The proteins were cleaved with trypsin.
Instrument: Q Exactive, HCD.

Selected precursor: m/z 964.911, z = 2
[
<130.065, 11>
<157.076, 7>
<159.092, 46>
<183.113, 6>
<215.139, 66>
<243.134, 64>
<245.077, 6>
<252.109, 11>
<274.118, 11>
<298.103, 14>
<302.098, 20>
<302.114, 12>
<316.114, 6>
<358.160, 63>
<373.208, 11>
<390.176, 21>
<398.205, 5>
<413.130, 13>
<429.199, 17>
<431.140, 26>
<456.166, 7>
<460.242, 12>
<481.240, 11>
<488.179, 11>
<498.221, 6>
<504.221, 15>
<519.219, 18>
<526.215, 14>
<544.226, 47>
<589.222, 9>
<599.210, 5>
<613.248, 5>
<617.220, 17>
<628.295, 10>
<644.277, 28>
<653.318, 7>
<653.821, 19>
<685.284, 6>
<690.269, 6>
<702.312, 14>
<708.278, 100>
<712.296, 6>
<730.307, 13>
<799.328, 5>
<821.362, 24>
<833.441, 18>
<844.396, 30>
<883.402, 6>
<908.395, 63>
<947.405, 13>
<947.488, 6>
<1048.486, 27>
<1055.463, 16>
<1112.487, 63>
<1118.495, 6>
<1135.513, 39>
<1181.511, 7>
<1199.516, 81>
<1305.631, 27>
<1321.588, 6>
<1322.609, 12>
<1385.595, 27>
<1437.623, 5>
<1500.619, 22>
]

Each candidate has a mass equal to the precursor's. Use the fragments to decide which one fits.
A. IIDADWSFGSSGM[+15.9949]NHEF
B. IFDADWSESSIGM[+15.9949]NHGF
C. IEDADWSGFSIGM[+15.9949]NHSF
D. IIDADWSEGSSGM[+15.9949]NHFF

IEDADWSGFSIGM[+15.9949]NHSF, candidate C. b and y ions with a match: 0 for A, 1 for B, 15 for C and 0 for D.

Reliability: very strong, 99%
Matched peaks: {"y3": 390.176, "y4": 504.221, "y6": 708.278, "y7": 821.362, "y8": 908.395, "y9": 1055.463, "y10": 1112.487, "y11": 1199.516, "y12": 1385.595, "y13": 1500.619, "b2": 243.134, "b3": 358.160, "b4": 429.199, "b5": 544.226, "b6": 730.307, "y6-CH4SO": 644.277, "y6-H2O": 690.269, "y8-CH4SO": 844.396, "y10-CH4SO": 1048.486, "y11-CH4SO": 1135.513, "y11-H2O": 1181.511, "b5-H2O": 526.215, "b6-H2O": 712.296, "b7-H2O": 799.328, "a2": 215.139, "a6": 702.312, "int. ED": 245.077, "int. NH": 252.109, "int. WS": 274.118, "int. EDA-H2O": 298.103, "int. DAD": 302.098, "int. DW": 302.114, "int. EDA": 316.114, "int. EDAD": 431.140, "int. GM[+15.9949]NH": 456.166, "int. DADW": 488.179, "Imm-W": 159.092}